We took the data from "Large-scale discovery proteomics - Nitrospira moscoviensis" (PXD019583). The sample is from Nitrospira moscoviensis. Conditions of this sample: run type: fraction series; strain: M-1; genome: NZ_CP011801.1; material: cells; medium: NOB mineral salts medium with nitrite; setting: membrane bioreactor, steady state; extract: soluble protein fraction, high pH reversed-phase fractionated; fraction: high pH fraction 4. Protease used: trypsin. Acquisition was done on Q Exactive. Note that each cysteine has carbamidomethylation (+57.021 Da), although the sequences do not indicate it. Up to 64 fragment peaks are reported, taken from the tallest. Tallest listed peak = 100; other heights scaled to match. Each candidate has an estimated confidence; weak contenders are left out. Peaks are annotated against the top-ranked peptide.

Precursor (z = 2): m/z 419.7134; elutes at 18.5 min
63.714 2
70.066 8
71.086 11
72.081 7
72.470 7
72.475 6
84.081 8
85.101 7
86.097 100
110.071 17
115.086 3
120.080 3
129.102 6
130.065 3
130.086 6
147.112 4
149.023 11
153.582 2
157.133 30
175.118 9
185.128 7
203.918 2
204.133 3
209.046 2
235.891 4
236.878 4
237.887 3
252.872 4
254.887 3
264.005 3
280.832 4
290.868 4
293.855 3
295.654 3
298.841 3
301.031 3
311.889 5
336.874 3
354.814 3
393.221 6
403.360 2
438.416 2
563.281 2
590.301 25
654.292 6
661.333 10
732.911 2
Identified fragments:
| m/z | ion |
|---|---|
| 175.118 | y1 |
| 393.221 | y3 |
| 654.292 | y6 |
| 185.128 | b2 |
| 590.301 | y6-64 |
| 157.133 | a2 |
| 86.097 | imm. L/I |
| 120.080 | imm. F |
Likeliest peptide: LAGGM(ox)AFR (0.90)
PTMs: oxidation on M5
Precursor error: -5.3 ppm
Matched intensity: 50%
Backbone bonds with an ion: 3 of 7
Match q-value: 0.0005
Observed mass: 837.412 Da
Residues whose order the peaks leave open: L1-A2, G3-M5, A6-F7